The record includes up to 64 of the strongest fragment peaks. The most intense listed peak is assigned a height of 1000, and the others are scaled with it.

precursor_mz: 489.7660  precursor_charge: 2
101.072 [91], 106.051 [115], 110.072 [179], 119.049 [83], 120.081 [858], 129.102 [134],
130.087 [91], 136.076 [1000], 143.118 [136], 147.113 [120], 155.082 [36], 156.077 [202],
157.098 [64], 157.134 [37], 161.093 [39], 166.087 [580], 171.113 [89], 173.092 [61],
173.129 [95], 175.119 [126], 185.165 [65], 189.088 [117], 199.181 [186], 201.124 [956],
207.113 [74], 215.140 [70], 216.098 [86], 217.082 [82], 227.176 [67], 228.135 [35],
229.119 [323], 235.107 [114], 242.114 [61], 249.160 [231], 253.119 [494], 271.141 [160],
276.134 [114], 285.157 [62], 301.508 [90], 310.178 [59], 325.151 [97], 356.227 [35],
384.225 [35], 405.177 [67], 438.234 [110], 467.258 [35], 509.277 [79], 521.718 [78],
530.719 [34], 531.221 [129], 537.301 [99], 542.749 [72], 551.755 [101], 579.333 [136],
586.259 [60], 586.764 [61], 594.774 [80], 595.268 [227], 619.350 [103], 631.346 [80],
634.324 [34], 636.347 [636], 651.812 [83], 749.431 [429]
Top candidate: VGNLGLATSF [almost certain, 99%]
PTMs: none; Chemical formula: C44H71N11O14; Calculated monoisotopic mass: 977.5182 Da; Precursor error: -0.8 ppm; Explained intensity: 25%; Bond coverage: 5 of 9; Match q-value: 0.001; Observed mass: 977.517 Da; Specificity: one end was not made by the enzyme
Ion assignments:
ion	m/z
y1	166.087
y2	253.119
b2	157.098
b3	271.141
b4	384.225
y2-18	235.107
b6-17	537.301
a2	129.102
a4	356.227
int GNL	285.157
immonium F	120.081

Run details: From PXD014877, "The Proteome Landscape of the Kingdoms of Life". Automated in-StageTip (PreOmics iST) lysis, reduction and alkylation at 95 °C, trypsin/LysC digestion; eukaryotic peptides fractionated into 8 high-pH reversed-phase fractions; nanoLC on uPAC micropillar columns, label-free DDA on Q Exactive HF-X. Recorded for this sample: organism: Gallus gallus; fraction: high-pH fraction 7. Proteins were subjected to digestion with trypsin. Ion dissociation was performed by HCD.